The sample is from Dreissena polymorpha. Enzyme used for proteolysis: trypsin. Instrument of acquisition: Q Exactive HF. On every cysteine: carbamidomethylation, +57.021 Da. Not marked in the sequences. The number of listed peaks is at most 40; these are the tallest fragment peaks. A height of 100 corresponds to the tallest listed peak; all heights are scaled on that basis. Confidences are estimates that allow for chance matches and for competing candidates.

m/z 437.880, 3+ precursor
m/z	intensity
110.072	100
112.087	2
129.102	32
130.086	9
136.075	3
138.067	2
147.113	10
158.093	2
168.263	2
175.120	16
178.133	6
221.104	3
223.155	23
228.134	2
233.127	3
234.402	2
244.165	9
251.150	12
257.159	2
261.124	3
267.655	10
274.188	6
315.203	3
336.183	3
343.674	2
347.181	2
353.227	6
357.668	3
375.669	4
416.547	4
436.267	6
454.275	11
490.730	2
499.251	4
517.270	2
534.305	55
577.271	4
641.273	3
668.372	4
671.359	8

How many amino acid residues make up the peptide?
Length: 10 residues.

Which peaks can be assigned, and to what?
y1	175.12
y2	274.19
y4	534.31
y4²⁺	267.66
y5	671.36
y5²⁺	336.18
b2	251.15
b5	641.27
y1-NH3	158.09
y2-NH3	257.16
b3-H2O	347.18
b5-CH4SO	577.27
a2	223.16
precursor-CH4SO³⁺	416.55
internal IN	228.13
internal PY-CO	233.13
internal PY	261.12
immonium H	110.07
immonium R-NH3	112.09
immonium Y	136.08

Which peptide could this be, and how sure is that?
HINM[Oxidation]EHPYVR 99%